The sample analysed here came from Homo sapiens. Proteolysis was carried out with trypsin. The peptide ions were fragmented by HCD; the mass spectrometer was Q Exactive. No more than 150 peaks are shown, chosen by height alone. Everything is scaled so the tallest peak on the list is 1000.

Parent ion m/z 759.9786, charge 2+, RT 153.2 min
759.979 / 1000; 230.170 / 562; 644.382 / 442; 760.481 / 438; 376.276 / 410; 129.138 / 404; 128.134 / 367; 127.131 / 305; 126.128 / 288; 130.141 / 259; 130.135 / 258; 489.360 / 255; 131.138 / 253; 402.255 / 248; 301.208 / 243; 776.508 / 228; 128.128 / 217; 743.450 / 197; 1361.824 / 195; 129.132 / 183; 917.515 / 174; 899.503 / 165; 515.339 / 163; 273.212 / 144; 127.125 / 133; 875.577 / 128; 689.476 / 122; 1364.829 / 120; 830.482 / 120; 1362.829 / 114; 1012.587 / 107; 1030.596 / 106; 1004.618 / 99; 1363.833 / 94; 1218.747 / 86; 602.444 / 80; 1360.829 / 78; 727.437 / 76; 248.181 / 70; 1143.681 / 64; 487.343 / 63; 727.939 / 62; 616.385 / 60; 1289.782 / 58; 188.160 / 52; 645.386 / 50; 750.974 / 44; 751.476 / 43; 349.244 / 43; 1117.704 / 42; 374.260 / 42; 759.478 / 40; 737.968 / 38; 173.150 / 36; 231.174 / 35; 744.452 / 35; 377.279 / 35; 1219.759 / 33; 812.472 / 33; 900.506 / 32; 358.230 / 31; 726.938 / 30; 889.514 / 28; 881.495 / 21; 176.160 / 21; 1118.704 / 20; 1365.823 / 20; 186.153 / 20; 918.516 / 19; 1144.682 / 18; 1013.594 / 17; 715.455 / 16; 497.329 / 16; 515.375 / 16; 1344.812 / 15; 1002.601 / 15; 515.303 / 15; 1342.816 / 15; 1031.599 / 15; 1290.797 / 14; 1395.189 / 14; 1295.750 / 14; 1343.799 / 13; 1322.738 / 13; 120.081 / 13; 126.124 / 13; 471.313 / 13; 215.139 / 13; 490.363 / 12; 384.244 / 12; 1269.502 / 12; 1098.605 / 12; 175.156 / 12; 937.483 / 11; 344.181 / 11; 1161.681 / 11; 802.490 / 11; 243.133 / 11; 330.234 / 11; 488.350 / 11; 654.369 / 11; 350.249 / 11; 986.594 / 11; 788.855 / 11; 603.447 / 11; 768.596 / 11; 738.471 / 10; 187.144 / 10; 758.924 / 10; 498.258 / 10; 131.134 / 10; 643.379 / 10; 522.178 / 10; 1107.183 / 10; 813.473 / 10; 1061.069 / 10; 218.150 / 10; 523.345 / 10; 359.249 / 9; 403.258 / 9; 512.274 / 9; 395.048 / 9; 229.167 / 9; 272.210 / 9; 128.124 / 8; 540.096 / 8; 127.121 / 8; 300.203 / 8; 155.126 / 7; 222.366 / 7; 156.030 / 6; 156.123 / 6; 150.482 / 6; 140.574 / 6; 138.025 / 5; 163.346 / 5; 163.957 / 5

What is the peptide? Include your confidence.
[TMT6plex]-ATLEVSSIIK[TMT6plex]
Estimated confidence: firm, 99%
Next best: none

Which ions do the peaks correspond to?
mz,ion
759.979,prec²⁺
230.170,intact tag
644.382,b4
760.481,prec²⁺ 13C
376.276,y1
129.138,tag reporter
128.134,tag reporter
127.131,tag reporter
126.128,tag reporter
130.141,tag reporter
130.135,tag reporter
489.360,y2
131.138,tag reporter
402.255,b2
301.208,b1
776.508,y5
128.128,tag reporter
743.450,b5
129.132,tag reporter
917.515,b7
899.503,b7-H2O
515.339,b3
273.212,a1
127.125,tag reporter
875.577,y6
689.476,y4
830.482,b6
1012.587,b8-H2O
1030.596,b8
1004.618,y7
1218.747,y9
602.444,y3
1143.681,b9
487.343,a3
616.385,a4
645.386,b4 13C
750.974,prec-H2O²⁺
751.476,prec-H2O²⁺ 13C
1117.704,y8
374.260,a2
231.174,intact tag 13C
744.452,b5 13C
377.279,y1 13C
1219.759,y9 13C
812.472,b6-H2O
900.506,b7-H2O 13C
889.514,a7
1118.704,y8 13C
918.516,b7 13C
1144.682,b9 13C
1013.594,b8-H2O 13C
715.455,a5
497.329,b3-H2O
1002.601,a8
1031.599,b8 13C
126.124,tag reporter
215.139,int(TL)
490.363,y2 13C
384.244,b2-H2O
344.181,int(TLE)
802.490,a6
243.133,int(LE)
488.350,a3 13C
603.447,y3 13C
187.144,int(TL-CO)
131.134,tag reporter
813.473,b6-H2O 13C
359.249,y1-NH3
403.258,b2 13C
128.124,tag reporter
127.121,tag reporter

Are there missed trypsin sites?
None present.